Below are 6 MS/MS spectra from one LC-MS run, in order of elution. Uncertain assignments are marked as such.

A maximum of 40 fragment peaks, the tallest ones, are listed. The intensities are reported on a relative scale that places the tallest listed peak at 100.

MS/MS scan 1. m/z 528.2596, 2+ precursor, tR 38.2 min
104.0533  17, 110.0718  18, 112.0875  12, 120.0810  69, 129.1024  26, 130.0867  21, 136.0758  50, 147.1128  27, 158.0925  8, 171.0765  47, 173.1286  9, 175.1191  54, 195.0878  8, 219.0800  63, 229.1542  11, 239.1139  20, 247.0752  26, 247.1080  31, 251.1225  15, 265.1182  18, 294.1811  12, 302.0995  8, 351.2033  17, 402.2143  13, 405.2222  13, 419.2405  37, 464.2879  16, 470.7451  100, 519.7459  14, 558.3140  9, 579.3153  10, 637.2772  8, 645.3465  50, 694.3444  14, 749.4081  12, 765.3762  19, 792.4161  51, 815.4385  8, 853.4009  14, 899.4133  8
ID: DMFSRPFR
Reliability: likely
Measured neutral mass: 1054.505 Da
Peak annotations:
m/z 175.1191: y1
m/z 419.2405: y3
m/z 405.2222: y6++
m/z 470.7451: y7++
m/z 247.0752: b2
m/z 637.2772: b5
m/z 158.0925: y1-NH3
m/z 402.2143: y3-NH3
m/z 558.3140: y4-NH3
m/z 645.3465: y5-NH3
m/z 792.4161: y6-NH3
m/z 219.0800: a2
m/z 519.7459: p-NH3++
m/z 104.0533: M immonium
m/z 112.0875: R-NH3 immonium
m/z 120.0810: F immonium

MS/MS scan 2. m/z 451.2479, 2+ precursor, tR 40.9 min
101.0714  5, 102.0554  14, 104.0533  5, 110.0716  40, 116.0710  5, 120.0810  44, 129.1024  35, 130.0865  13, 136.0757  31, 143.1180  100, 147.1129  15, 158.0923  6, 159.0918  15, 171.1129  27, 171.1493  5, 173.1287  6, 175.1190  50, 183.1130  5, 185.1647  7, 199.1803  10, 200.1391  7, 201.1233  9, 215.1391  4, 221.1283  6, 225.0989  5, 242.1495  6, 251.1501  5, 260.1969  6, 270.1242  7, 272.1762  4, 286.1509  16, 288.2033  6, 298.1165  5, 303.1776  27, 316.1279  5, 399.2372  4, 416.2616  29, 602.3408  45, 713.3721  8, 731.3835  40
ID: GLEWIQR
Reliability: probable
Modified residues: none
Mass error: -0.6 ppm
Explained intensity: 59%
Backbone bonds with an ion: 5 of 6
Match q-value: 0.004
Measured neutral mass: 900.481 Da
Peak annotations:
m/z 175.1190: y1
m/z 303.1776: y2
m/z 416.2616: y3
m/z 602.3408: y4
m/z 731.3835: y5
m/z 171.1129: b2
m/z 158.0923: y1-NH3
m/z 286.1509: y2-NH3
m/z 399.2372: y3-NH3
m/z 713.3721: y5-H2O
m/z 143.1180: a2
m/z 242.1495: int(IQ)
m/z 298.1165: int(EW-H2O)
m/z 316.1279: int(EW)
m/z 101.0714: Q immonium
m/z 102.0554: E immonium
m/z 159.0918: W immonium

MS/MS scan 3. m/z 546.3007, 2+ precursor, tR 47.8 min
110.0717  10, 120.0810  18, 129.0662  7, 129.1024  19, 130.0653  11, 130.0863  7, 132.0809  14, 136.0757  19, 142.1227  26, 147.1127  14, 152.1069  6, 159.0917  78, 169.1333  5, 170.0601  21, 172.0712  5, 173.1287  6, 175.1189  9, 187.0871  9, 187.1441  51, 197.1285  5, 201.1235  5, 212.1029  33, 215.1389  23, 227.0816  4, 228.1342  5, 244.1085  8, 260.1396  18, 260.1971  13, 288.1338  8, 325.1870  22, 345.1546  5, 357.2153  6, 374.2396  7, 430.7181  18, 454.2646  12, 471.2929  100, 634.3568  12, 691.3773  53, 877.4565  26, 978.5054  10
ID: none found
Measured neutral mass: 1090.587 Da

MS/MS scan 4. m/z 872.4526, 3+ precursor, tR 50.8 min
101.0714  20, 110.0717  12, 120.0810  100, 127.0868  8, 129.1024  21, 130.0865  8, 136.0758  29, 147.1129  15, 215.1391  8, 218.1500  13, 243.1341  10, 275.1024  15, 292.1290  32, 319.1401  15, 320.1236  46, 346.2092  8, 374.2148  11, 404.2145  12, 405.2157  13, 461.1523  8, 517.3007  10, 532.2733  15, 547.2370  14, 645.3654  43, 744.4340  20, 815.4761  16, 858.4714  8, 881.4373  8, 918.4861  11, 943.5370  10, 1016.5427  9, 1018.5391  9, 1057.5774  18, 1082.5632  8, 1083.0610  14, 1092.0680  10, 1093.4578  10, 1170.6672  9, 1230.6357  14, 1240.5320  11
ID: no confident match
Measured neutral mass: 2614.336 Da

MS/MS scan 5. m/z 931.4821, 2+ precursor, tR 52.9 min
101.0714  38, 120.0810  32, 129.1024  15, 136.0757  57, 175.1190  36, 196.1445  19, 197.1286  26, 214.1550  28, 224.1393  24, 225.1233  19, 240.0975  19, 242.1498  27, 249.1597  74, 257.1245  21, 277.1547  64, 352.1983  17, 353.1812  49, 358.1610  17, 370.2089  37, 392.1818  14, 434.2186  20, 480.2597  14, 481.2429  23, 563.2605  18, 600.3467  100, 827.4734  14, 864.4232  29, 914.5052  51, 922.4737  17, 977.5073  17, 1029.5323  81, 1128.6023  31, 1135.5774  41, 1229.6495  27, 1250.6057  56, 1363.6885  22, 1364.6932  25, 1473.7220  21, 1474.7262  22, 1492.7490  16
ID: unknown
Measured neutral mass: 1860.950 Da

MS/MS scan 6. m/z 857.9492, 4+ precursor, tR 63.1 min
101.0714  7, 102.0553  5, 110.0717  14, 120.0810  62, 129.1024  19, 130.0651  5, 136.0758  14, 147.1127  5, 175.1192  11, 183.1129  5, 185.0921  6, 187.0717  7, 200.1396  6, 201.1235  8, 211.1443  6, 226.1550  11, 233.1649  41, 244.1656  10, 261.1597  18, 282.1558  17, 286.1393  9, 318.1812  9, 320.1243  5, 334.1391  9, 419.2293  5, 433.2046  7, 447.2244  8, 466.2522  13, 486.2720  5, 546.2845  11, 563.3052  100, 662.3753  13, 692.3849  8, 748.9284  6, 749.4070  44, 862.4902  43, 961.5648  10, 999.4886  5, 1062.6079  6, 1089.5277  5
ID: unidentified
Measured neutral mass: 3427.768 Da

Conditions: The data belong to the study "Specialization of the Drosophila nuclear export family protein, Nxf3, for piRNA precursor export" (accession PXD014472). Source organism: Drosophila melanogaster. Conditions of this sample: strain: w1118; material: ovary; genotype: wild type (control); time: 3-5 days old; treatment: Nxf3 immunoprecipitation; extract: anti-Nxf3 immunoprecipitate, on-bead trypsin digest. The protease used was trypsin. The fragmentation method was HCD, and the measurements were made on Q Exactive HF.